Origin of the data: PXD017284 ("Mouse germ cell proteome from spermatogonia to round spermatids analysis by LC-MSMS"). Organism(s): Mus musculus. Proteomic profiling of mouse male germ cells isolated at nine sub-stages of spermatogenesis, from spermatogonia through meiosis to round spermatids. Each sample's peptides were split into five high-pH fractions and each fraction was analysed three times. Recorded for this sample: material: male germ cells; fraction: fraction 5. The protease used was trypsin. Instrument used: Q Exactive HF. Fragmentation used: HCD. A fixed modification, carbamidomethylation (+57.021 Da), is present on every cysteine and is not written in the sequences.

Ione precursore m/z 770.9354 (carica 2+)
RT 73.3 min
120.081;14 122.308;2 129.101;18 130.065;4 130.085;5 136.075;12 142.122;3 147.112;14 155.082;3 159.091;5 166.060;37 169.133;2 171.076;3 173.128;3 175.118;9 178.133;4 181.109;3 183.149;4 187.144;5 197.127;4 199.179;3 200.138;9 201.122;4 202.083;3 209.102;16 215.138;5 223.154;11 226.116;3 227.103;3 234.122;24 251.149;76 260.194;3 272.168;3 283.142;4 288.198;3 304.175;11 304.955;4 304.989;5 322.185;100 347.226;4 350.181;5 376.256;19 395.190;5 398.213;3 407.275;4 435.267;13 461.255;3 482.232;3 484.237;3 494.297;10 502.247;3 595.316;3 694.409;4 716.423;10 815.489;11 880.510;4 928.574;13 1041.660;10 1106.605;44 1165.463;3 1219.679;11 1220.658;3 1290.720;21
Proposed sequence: IHALPESVSIFSLK (0.99)
Elemental formula: C72H117N17O20
Mass error: -6.4 ppm
Precursor neutral mass: 1539.856 Da
Marked peaks: {"Imm-F": 120.081, "y(1)-18": 129.101, "y(1)-17": 130.085, "y(1)": 147.112, "int SI-28": 173.128, "int HA-28": 181.109, "int SI": 201.122, "int HA": 209.102, "a(2)": 223.154, "int PE": 227.103, "b(2)": 251.149, "y(2)": 260.194, "b(3)-18": 304.175, "b(3)": 322.185, "y(3)": 347.226, "a(4)": 407.275, "b(4)": 435.267, "y(4)": 494.297, "y(6)": 694.409, "y(8)": 880.510, "y(10)": 1106.605, "y(11)": 1219.679, "y(12)": 1290.720}